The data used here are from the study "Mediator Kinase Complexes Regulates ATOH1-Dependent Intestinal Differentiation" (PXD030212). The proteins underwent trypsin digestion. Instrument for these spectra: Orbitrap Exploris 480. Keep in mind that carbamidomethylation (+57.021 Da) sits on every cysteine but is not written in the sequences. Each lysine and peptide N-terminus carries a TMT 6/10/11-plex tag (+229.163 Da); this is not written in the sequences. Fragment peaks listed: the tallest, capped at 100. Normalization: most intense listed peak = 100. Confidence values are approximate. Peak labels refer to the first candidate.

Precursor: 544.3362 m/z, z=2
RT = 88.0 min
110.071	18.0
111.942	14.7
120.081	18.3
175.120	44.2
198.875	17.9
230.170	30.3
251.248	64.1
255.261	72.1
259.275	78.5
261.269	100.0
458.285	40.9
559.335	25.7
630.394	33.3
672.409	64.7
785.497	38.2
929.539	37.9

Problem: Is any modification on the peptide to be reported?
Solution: Yes, it is modified: deamidation on N2.

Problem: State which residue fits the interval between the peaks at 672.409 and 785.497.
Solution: They sit 113.088 apart, and that matches leucine or isoleucine (L/I) (residue mass 113.084).

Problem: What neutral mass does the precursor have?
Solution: That works out to 1086.658 Da: (m/z − 1.00728) × 2.

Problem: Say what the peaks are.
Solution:
ion	m/z
y1 +R	175.120
y5	630.394
b2 +LN[+0.9840]	458.285
b3 +T	559.335
b4 +L	672.409
b5 +L	785.497
tag ion	230.170

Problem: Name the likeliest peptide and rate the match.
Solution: LN[+0.9840]TLLQR
Posterior probability: 0.98